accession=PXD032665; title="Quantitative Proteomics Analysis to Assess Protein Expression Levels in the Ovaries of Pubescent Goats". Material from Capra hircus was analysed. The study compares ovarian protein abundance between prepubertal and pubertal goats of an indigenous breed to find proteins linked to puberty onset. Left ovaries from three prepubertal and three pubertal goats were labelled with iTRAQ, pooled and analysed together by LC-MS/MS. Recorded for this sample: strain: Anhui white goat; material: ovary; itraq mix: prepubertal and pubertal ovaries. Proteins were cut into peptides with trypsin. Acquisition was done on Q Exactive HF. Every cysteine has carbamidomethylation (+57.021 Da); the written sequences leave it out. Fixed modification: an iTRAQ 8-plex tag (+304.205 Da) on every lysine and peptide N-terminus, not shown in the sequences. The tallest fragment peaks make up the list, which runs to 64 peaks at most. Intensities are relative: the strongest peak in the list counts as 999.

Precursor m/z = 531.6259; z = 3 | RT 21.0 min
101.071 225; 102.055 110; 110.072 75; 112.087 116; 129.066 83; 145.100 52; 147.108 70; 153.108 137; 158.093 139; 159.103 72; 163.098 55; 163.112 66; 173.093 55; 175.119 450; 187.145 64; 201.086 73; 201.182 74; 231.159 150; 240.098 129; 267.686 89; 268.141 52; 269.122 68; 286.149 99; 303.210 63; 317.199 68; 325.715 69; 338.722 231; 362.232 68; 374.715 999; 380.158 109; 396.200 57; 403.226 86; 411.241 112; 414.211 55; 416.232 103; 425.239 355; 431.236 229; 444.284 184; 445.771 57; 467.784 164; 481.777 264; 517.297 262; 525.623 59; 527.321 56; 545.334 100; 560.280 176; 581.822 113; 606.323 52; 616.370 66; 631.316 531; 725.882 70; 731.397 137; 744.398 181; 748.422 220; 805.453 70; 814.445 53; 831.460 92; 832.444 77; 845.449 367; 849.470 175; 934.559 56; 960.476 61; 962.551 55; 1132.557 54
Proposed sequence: RTADTLAEQQR
How sure: 99%
PTMs: only the fixed ones; Calculated mass: 1591.8585 Da; Intensity explained: 71%; Backbone bonds with an ion: 8 of 10; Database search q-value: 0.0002
Fragment annotation: y1 = 175.119, y3 = 431.236, y4 = 560.280, y5 = 631.316, y6 = 744.398, y7 = 845.449, y8 = 960.476, y10 = 1132.557, b1^2 = 231.159, b3^2 = 317.199, b4 = 748.422, b4^2 = 374.715, b5 = 849.470, b5^2 = 425.239, b6 = 962.551, b6^2 = 481.777, b7^2 = 517.297, b8^2 = 581.822, y1-17 = 158.093, y2-17 = 286.149, y3-17 = 414.211, b2-17 = 545.334, b3-17 = 616.370, b4-17 = 731.397, b5-18 = 831.460, b5-17 = 832.444, b5-18^2 = 416.232, a6 = 934.559, prec-18^3 = 525.623, int. TA = 173.093, int. AE = 201.086, imm. Q = 101.071, imm. E = 102.055, imm. R-17 = 112.087